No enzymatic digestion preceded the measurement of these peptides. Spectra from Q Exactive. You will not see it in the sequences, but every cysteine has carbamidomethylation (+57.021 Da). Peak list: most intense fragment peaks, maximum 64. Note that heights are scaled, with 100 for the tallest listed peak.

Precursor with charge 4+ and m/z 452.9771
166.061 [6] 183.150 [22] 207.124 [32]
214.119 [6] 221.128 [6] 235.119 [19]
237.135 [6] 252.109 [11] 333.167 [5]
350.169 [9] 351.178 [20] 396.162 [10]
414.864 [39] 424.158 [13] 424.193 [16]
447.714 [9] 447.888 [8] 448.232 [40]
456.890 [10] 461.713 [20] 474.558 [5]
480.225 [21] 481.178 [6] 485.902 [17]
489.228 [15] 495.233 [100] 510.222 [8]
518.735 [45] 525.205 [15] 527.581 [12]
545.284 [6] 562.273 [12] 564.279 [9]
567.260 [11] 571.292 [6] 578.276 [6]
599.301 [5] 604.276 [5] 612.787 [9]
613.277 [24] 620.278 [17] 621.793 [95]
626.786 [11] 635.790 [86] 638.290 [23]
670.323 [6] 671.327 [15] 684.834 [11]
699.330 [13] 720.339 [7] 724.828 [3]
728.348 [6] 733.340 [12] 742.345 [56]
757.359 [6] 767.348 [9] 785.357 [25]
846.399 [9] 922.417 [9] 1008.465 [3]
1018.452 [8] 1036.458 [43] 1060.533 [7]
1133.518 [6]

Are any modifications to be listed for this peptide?
No, there is none to report.

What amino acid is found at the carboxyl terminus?
Proline [P].

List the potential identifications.
* DGNHTLFHNPHVNPLP [99%]

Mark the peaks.
b4 424.158
b5 525.205
b6 638.290
b7 785.357
b8 922.417
b8++ 461.713
b9 1036.458
b9++ 518.735
b10 1133.518
b10++ 567.260
b11++ 635.790
b11+++ 424.193
b13++ 742.345
b13+++ 495.233
b14+++ 527.581
b6-H2O 620.278
b7-H2O 767.348
b9-H2O 1018.452
b9-NH3++ 510.222
b11-H2O++ 626.786
b13-H2O++ 733.340
a4 396.162
a7 757.359
a9 1008.465
internal PH-CO 207.124
internal VN 214.119
internal PH 235.119
internal HV 237.135
internal NH 252.109
internal HVN 351.178
internal NPHV 448.232
internal PHVNP 545.284